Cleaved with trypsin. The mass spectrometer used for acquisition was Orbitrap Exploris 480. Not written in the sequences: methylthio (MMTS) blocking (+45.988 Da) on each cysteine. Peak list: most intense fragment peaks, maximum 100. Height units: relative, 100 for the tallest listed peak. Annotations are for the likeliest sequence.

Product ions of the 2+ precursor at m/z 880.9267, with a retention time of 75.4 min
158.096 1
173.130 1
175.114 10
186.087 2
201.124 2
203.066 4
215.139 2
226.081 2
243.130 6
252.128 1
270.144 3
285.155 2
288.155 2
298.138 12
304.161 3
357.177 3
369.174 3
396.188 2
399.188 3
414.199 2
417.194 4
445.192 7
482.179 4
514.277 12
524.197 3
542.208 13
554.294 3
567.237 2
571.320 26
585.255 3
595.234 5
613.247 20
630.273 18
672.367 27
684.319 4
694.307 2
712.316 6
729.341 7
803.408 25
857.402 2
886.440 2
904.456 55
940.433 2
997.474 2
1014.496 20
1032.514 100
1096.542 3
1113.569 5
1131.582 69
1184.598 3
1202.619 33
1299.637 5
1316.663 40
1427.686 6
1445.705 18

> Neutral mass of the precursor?
Taking the proton mass 1.00728 off the m/z and then multiplying by 2 gives 1759.839 Da.

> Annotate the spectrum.
int(SI-CO) 173.130, int(NA) 186.087, int(SI) 201.124, b2 203.066, int(NAV) 285.155, a3 288.155, b3-H2O 298.138, y2 304.161, int(IEN) 357.177, int(ENAV) 414.199, b4 445.192, b5-NH3 542.208, y5-NH3 554.294, y5 571.320, b6-NH3 613.247, b6 630.273, y6 672.367, b7-NH3 712.316, b7 729.341, y7 803.408, b8 857.402, y8-H2O 886.440, y8 904.456, b9-H2O 940.433, y9-H2O 1014.496, y9 1032.514, y10-H2O 1113.569, y10 1131.582, y11 1202.619, y12-NH3 1299.637, y12 1316.663, y13-H2O 1427.686, y13 1445.705

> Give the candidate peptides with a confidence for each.
N(deam)SIENAVQTMTGPLER
Reliability: 0.95
Other possibilities: none found

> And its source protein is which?
Guanylate cyclase (EOD39_8564, A0A662YZ26, Acipenser ruthenus), residues 1988 to 2003; it is shared, with other genes numbering 1.